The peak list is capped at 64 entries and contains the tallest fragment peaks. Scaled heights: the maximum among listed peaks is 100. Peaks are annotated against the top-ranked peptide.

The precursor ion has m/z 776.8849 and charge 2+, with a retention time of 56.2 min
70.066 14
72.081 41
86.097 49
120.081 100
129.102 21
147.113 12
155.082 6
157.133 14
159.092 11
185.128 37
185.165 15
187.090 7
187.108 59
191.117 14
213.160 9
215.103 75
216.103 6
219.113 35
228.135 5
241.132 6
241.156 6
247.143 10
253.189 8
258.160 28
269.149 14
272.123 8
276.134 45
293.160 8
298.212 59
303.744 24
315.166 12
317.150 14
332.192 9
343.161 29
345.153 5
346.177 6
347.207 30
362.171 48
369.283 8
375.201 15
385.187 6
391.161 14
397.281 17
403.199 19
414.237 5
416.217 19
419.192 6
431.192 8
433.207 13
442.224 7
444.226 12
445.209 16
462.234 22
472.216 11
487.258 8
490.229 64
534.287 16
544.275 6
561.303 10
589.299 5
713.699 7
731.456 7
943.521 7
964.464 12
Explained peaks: imm P = 70.066, imm V = 72.081, imm F = 120.081, y(1)-18 = 129.102, y(1) = 147.113, int PG = 155.082, a(2) = 187.108, int FA-28 = 191.117, b(2) = 215.103, int FA = 219.113, int AGV = 228.135, int VF = 247.143, int FAG = 276.134, y(3)-17 = 315.166, y(3) = 332.192, b(3) = 362.171, int VFAG = 375.201, y(4)-17 = 416.217, int PGFE = 431.192, b(4) = 433.207, a(5) = 462.234, b(5)-18 = 472.216, b(5) = 490.229, y(5) = 534.287, a(6) = 561.303, b(6) = 589.299, y(9) = 964.464
Peptide: DVFAGVPGFETTNAK (99%)
Bonds covered: 8 of 14
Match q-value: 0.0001
Source protein: Tyrosine--tRNA ligase (tyrS, A0A3F3HG44)
Taxon: Fructobacillus tropaeoli
Measured neutral mass: 1551.755 Da
Residues the ladder does not order: D1-V2, P7-E10, N13-A14

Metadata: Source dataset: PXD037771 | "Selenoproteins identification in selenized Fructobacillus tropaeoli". This one is from Fructobacillus tropaeoli. Sample details: strain: CRL 2034; material: cell-free extract; medium: MRSf; time: 24 h growth; extract: size-exclusion chromatography selenium peak fraction, trypsin digest. Protein digestion was performed with trypsin. Fragmentation by HCD; spectra measured on Q Exactive HF.